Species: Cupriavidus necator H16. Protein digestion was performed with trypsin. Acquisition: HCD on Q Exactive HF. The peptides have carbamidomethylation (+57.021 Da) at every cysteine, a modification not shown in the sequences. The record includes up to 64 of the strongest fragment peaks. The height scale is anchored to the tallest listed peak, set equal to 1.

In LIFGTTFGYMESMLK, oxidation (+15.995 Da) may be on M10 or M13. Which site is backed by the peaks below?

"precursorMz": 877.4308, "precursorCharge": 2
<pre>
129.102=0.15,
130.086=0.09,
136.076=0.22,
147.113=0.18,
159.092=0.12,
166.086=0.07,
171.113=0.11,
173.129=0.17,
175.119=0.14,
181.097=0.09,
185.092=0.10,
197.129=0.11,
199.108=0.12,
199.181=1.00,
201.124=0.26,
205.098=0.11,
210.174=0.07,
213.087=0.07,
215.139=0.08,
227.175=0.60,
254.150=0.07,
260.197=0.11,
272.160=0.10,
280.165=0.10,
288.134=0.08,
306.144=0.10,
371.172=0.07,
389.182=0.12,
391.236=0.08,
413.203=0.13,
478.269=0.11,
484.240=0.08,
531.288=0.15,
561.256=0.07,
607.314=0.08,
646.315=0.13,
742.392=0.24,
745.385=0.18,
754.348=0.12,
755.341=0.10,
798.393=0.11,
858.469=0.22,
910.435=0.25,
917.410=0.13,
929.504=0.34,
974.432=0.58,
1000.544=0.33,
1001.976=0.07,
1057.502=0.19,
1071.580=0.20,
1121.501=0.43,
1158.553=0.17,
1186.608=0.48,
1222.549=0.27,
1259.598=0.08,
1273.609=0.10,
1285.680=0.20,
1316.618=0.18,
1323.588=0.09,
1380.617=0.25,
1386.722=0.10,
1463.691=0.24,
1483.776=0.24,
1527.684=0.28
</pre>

Modified at M10: LIFGTTFGYM(ox)ESMLK. It is M10, and not M13, that fits y3 at 391.236, y4 at 478.269 and y5 at 607.314.

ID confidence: 0.99
Interpreted peaks:
147.113 → y1
260.197 → y2
391.236 → y3
478.269 → y4
607.314 → y5
754.348 → y6
917.410 → y7
974.432 → y8
1121.501 → y9
561.256 → y9²⁺
1222.549 → y10
1323.588 → y11
1380.617 → y12
1527.684 → y13
227.175 → b2
129.102 → y1-H2O
130.086 → y1-NH3
910.435 → y8-CH4SO
1057.502 → y9-CH4SO
1158.553 → y10-CH4SO
1259.598 → y11-CH4SO
1316.618 → y12-CH4SO
1463.691 → y13-CH4SO
755.341 → y13-H2O²⁺
199.181 → a2
205.098 → internal-FG
288.134 → internal-FGT-H2O
306.144 → internal-FGT
136.076 → imm(Y)